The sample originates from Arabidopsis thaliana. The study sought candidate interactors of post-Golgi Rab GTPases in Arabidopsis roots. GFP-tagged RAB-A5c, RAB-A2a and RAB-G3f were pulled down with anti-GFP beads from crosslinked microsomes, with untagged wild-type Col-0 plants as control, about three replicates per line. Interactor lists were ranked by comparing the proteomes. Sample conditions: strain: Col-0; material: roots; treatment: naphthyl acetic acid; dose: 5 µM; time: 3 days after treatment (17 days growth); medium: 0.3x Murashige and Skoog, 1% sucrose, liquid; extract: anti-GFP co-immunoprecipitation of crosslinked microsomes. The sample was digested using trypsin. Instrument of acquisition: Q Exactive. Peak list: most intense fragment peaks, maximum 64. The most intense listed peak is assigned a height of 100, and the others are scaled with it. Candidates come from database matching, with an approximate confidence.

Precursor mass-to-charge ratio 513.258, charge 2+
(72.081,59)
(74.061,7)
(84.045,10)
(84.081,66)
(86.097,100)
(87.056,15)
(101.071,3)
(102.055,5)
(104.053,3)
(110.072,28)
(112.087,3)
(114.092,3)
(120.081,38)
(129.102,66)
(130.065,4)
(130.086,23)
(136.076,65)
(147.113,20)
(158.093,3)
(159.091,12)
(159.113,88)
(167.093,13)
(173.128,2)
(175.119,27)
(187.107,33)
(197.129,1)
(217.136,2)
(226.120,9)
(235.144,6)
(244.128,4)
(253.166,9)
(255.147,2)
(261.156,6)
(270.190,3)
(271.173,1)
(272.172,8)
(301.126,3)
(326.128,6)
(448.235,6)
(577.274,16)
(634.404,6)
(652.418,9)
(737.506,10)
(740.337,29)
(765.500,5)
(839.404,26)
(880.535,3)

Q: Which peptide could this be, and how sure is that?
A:
- SVVYEC[+57.0215]LR - 0.99

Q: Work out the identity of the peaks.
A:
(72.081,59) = imm V
(74.061,7) = ?
(84.045,10) = imm E-H2O
(84.081,66) = ?
(86.097,100) = imm L/I
(87.056,15) = ?
(101.071,3) = ?
(102.055,5) = imm E
(104.053,3) = ?
(110.072,28) = ?
(112.087,3) = imm R-NH3
(114.092,3) = ?
(120.081,38) = ?
(129.102,66) = ?
(130.065,4) = ?
(130.086,23) = ?
(136.076,65) = imm Y
(147.113,20) = ?
(158.093,3) = y1-NH3
(159.091,12) = ?
(159.113,88) = a2
(167.093,13) = ?
(173.128,2) = ?
(175.119,27) = y1
(187.107,33) = b2
(197.129,1) = ?
(217.136,2) = ?
(226.120,9) = ?
(235.144,6) = ?
(244.128,4) = ?
(253.166,9) = ?
(255.147,2) = ?
(261.156,6) = ?
(270.190,3) = y2-H2O
(271.173,1) = y2-NH3
(272.172,8) = ?
(301.126,3) = ?
(326.128,6) = ?
(448.235,6) = y3
(577.274,16) = y4
(634.404,6) = ?
(652.418,9) = ?
(737.506,10) = ?
(740.337,29) = y5
(765.500,5) = ?
(839.404,26) = y6
(880.535,3) = ?

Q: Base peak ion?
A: That's imm L/I at m/z 86.097, in other words the immonium ion of leucine or isoleucine.

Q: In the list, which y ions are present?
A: y1, y3, y4, y5 and y6.